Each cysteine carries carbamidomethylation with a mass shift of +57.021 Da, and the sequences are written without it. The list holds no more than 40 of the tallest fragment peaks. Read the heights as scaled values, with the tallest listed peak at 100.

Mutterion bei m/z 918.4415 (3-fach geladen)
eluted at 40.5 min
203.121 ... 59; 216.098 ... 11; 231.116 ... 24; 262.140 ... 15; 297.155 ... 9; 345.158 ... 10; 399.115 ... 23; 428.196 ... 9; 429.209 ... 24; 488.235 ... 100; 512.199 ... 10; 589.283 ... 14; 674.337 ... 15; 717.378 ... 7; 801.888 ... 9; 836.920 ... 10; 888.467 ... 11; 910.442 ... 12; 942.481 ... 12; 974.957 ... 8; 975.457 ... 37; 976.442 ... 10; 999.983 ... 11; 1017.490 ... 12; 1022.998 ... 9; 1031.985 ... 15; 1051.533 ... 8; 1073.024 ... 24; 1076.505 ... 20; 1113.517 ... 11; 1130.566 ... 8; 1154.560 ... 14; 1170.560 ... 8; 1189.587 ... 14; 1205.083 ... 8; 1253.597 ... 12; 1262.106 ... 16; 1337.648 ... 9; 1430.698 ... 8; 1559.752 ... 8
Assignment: MVNTYTAEIQHQGQTYTISVPEDK, good
Modifications: none | Error: +0.5 ppm | Bond coverage: 11 of 23 | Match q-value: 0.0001 | Protein match: Ferredoxin (petF, P73388) | Residues: 1-24 | Neutral mass: 2752.303 Da
Fragment assignments: {"y2": 262.140, "y4": 488.235, "y6": 674.337, "y8": 888.467, "y9": 1051.533, "y12": 1337.648, "y14^2+": 801.888, "y19^2+": 1073.024, "y20^2+": 1154.560, "y21^2+": 1205.083, "y22^2+": 1262.106, "b2": 231.116, "b3": 345.158, "y22-NH3^2+": 1253.597, "b4-H2O": 428.196, "b17-H2O^2+": 974.957, "b18-NH3^2+": 1031.985, "a2": 203.121, "internal NT": 216.098}

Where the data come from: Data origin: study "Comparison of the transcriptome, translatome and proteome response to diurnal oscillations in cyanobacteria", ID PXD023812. Source species: Synechocystis sp. PCC 6803 substr. GT-I. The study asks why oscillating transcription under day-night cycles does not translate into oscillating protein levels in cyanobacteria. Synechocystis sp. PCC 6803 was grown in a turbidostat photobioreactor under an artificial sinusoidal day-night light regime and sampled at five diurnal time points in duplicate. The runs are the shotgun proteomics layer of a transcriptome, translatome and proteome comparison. Proteolysis: trypsin. Precursors were fragmented using HCD; instrument: Q Exactive HF.